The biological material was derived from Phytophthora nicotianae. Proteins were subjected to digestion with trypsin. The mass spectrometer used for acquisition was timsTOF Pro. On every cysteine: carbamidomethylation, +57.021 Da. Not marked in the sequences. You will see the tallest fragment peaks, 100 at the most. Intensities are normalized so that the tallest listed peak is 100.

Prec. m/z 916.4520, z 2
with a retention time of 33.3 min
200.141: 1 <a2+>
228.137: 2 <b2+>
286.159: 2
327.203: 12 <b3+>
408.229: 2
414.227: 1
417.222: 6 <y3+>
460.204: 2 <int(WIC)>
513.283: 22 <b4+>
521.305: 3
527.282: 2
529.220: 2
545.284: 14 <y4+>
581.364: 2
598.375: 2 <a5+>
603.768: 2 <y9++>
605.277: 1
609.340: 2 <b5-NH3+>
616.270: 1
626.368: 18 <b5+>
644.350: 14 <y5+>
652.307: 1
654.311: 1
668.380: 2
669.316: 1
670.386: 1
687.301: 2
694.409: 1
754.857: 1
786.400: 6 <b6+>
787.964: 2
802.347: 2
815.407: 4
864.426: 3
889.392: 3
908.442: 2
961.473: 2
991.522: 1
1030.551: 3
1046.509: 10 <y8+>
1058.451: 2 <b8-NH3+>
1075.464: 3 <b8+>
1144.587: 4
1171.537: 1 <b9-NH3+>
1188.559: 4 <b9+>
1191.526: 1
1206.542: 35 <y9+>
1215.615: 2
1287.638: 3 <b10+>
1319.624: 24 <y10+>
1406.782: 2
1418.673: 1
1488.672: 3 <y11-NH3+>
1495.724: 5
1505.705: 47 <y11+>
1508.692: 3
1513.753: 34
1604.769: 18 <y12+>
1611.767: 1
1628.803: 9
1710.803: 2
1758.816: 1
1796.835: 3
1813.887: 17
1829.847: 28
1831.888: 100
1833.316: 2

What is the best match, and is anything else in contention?
NLVWICECIVQNQR
Match confidence: 0.99
Not ruled out: none

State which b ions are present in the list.
b2, b3, b4, b5, b6, b8, b9 and b10.

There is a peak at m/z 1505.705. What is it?
m/z 1505.705, ion y11+, the last 11 residues (WICECIVQNQR), charge 1+.

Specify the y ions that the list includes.
y3, y4, y5, y8, y9, y10, y11 and y12.

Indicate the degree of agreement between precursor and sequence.
Referenced to the computed m/z of 916.4507, the error is +1.4 ppm.